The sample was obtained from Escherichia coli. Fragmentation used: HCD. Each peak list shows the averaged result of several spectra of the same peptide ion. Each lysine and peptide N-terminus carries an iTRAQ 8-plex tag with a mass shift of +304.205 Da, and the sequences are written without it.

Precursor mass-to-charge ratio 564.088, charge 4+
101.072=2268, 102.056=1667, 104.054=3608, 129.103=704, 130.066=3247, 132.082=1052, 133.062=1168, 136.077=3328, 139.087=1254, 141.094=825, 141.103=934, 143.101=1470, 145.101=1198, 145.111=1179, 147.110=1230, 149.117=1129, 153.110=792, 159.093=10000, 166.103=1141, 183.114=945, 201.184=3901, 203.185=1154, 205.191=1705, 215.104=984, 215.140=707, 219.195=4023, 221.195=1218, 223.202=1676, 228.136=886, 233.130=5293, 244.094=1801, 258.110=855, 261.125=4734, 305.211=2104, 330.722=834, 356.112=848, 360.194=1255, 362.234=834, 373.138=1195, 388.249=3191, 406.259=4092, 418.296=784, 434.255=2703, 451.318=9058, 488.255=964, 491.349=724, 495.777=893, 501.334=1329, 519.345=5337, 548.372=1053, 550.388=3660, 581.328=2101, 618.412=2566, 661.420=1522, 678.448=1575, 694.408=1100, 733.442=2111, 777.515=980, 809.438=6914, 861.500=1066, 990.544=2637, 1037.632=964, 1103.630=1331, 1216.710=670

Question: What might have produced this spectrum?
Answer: TIVDQELLPYVQVK (prob. 0.99)

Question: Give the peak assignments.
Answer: 101.07 = immonium Q, 102.06 = immonium E, 136.08 = immonium Y, 305.21 = whole tag, 360.19 = internal PYV, 373.14 = internal DQE, 406.26 = b1, 451.32 = y1, 488.26 = internal PYVQ, 491.35 = a2, 501.33 = b2-H2O, 519.35 = b2, 550.39 = y2, 618.41 = b3, 661.42 = y3-NH3, 678.45 = y3, 733.44 = b4, 777.52 = y4, 861.50 = b5, 990.54 = b6, 1037.63 = y6, 1103.63 = b7, 1216.71 = b8

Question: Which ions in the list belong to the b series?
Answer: b1, b2, b3, b4, b5, b6, b7 and b8.

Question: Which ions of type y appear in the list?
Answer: y1, y2, y3, y4 and y6.

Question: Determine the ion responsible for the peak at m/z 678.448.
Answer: m/z 678.448 is identified as y3, representing the last 3 residues (QVK), charge 1+.

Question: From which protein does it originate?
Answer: Intermembrane phospholipid transport system binding protein MlaC (mlaC, P0ADV7), residues 58 to 71.